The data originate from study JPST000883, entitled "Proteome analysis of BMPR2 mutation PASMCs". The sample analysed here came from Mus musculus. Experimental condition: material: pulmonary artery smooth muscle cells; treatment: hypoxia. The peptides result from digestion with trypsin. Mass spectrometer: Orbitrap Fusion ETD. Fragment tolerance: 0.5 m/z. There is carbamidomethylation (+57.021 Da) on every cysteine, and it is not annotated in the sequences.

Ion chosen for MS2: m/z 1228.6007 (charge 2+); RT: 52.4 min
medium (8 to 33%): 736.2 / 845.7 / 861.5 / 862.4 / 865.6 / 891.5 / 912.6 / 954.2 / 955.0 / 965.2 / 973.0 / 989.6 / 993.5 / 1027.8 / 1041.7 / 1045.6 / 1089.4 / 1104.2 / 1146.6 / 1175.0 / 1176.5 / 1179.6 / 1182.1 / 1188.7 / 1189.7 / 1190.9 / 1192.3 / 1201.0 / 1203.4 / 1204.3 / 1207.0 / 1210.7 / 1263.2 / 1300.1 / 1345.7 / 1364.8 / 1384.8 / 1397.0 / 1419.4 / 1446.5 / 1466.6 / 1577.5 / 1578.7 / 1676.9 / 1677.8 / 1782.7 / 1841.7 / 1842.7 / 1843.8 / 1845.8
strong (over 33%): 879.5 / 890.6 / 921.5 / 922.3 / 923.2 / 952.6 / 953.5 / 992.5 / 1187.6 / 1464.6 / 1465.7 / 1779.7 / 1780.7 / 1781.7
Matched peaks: 736.2 -> y7 | 1464.6 -> y14 | 1577.5 -> y15 +L | 1676.9 -> y16 +V | 1041.7 -> y19^2+ +YNK | 879.5 -> b7 | 992.5 -> b8 +L | 1089.4 -> b9 +P | 989.6 -> b18^2+ | 861.5 -> b7-H2O | 993.5 -> b8 M+1 | 1465.7 -> y14 M+1 | 1578.7 -> y15 M+1 | 1677.8 -> y16 M+1
ID: LFNYNKVLPMNTGVEAGETACK
ID confidence: very likely
Alternatives: n/a
Modified residues: only the fixed ones | Chemical formula: C107H170N28O34S2 | Mass error: -0.3 ppm | Explained intensity: 26% | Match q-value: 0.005 | Taxon: Mus musculus | Precursor neutral mass: 2455.187 Da | Residues whose order the peaks leave open: L1-N3, Y4-K6, M10-E15, A16-E18, T19-K22